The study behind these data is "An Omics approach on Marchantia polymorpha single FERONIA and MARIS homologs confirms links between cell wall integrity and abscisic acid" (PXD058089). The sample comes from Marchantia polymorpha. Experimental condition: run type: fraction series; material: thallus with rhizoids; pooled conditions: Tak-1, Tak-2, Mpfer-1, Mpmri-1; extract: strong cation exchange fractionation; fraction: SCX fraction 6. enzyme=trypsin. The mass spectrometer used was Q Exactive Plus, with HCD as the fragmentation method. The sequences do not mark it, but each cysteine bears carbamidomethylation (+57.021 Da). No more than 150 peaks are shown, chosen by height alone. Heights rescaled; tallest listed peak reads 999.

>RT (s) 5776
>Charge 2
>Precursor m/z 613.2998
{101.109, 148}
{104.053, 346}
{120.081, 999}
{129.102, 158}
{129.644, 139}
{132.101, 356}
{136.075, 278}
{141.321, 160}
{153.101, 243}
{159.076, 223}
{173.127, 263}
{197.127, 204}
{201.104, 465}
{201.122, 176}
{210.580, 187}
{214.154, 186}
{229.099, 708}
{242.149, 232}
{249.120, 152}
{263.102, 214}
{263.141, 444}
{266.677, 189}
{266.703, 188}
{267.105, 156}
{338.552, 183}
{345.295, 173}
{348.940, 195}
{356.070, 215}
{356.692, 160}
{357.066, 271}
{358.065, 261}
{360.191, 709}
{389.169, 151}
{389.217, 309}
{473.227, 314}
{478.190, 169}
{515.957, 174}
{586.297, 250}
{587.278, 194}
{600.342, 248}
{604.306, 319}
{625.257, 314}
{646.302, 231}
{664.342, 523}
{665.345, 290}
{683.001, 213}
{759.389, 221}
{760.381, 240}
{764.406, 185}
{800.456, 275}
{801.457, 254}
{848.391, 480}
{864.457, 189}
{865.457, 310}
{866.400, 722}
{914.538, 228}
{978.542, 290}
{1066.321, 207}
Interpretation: QLFTNFDPML
Match probability: 99%
Modifications: none
Calculated monoisotopic mass: 1224.5849 Da
Explained intensity: 35%
Backbone bonds with an ion: 6 of 9
Measured neutral mass: 1224.585 Da
Peak identities: 120.081 = imm(F), 866.400 = b7, 360.191 = y3, 848.391 = b7-H2O, 263.141 = y2, 132.101 = y1, 104.053 = imm(M), 604.306 = b5, 389.217 = b3, 586.297 = b5-H2O, 242.149 = b2, 587.278 = b5-NH3, 214.154 = a2, 478.190 = internal TNFD
Likely also present: TGVTATDLVLTVTQM[Oxidation]LR [z=3] - 159.076 = b2, 646.302 = b7, 664.342 = y5, 759.389 = b8, 864.457 = y7